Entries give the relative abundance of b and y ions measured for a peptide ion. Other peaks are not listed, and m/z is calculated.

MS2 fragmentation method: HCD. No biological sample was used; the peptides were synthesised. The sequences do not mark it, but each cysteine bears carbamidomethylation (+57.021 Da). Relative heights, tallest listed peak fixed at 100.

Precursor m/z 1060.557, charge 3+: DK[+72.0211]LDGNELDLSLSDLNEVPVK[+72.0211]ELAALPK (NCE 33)
m/z 147.113 (I 10) (y1)
m/z 244.166 (I 51) (y2)
m/z 316.150 (I 57) (b2)
m/z 357.250 (I 13) (y3)
m/z 358.167 (I 5) (b6 2+)
m/z 428.287 (I 10) (y4)
m/z 429.234 (I 25) (b3)
m/z 499.324 (I 7) (y5)
m/z 536.743 (I 3) (b9 2+)
m/z 544.261 (I 8) (b4)
m/z 569.348 (I 26) (y10 2+)
m/z 601.283 (I 3) (b5)
m/z 612.408 (I 5) (y6)
m/z 715.326 (I 4) (b6)
m/z 740.424 (I 7) (y13 2+)
m/z 741.451 (I 12) (y7)
m/z 844.368 (I 18) (b7)
m/z 941.567 (I 10) (y8)
m/z 957.452 (I 10) (b8)
m/z 1072.479 (I 13) (b9)
m/z 1137.688 (I 100) (y10)
m/z 1185.563 (I 8) (b10)
m/z 1236.756 (I 11) (y11)
m/z 1272.595 (I 4) (b11)
m/z 1365.799 (I 6) (y12)
m/z 1479.842 (I 7) (y13)

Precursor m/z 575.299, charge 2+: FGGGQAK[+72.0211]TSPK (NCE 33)
m/z 147.113 (I 26) (y1)
m/z 205.097 (I 28) (b2)
m/z 244.166 (I 100) (y2)
m/z 262.119 (I 8) (b3)
m/z 319.140 (I 4) (b4)
m/z 331.198 (I 45) (y3)
m/z 432.245 (I 21) (y4)
m/z 444.743 (I 2) (y8 2+)
m/z 447.199 (I 3) (b5)
m/z 473.254 (I 2) (y9 2+)
m/z 501.764 (I 8) (y10 2+)
m/z 502.246 (I 2) (b10 2+)
m/z 632.361 (I 21) (y5)
m/z 718.352 (I 3) (b7)
m/z 831.457 (I 10) (y7)
m/z 888.479 (I 13) (y8)
m/z 945.500 (I 34) (y9)
m/z 1002.521 (I 62) (y10)

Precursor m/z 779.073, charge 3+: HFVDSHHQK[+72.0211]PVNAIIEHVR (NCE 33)
m/z 175.119 (I 18) (y1)
m/z 274.187 (I 4) (y2)
m/z 285.135 (I 46) (b2)
m/z 384.203 (I 5) (b3)
m/z 411.246 (I 11) (y3)
m/z 430.694 (I 12) (b7 2+)
m/z 494.723 (I 21) (b8 2+)
m/z 499.230 (I 10) (b4)
m/z 540.289 (I 6) (y4)
m/z 574.333 (I 8) (y10 2+)
m/z 586.262 (I 5) (b5)
m/z 594.781 (I 37) (b9 2+)
m/z 643.307 (I 4) (b10 2+)
m/z 653.373 (I 19) (y5)
m/z 674.391 (I 3) (y11 2+)
m/z 723.321 (I 18) (b6)
m/z 749.863 (I 7) (b12 2+)
m/z 766.457 (I 16) (y6)
m/z 785.381 (I 8) (b13 2+)
m/z 806.950 (I 12) (y13 2+)
m/z 837.494 (I 14) (y7)
m/z 860.380 (I 8) (b7)
m/z 875.479 (I 4) (y14 2+)
m/z 918.995 (I 11) (y15 2+)
m/z 951.537 (I 32) (y8)
m/z 976.508 (I 8) (y16 2+)
m/z 988.438 (I 9) (b8)
m/z 1026.043 (I 26) (y17 2+)
m/z 1050.605 (I 8) (y9)
m/z 1099.577 (I 33) (y18 2+)
m/z 1147.658 (I 100) (y10)
m/z 1188.554 (I 8) (b9)
m/z 1347.774 (I 23) (y11)
m/z 1475.833 (I 14) (y12)
m/z 1612.892 (I 4) (y13)

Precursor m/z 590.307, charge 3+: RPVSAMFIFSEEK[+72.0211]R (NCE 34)
m/z 175.119 (I 47) (y1)
m/z 375.235 (I 22) (y2)
m/z 395.207 (I 3) (b7 2+)
m/z 434.214 (I 2) (y6 2+)
m/z 504.278 (I 25) (y3)
m/z 511.299 (I 17) (b5)
m/z 633.320 (I 25) (y4)
m/z 633.321 (I 25) (b11 2+)
m/z 642.339 (I 67) (b6)
m/z 720.352 (I 89) (y5)
m/z 789.408 (I 100) (b7)
m/z 867.421 (I 97) (y6)
m/z 902.492 (I 38) (b8)
m/z 980.505 (I 22) (y7)
m/z 1049.560 (I 3) (b9)

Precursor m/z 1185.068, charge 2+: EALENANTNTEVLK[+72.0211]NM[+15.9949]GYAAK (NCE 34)
m/z 147.113 (I 26) (y1)
m/z 201.087 (I 100) (b2)
m/z 218.150 (I 45) (y2)
m/z 289.187 (I 53) (y3)
m/z 314.171 (I 20) (b3)
m/z 452.250 (I 24) (y4)
m/z 509.272 (I 48) (y5)
m/z 770.350 (I 80) (y7)
m/z 970.466 (I 47) (y8)
m/z 1083.550 (I 37) (y9)
m/z 1627.800 (I 28) (y14)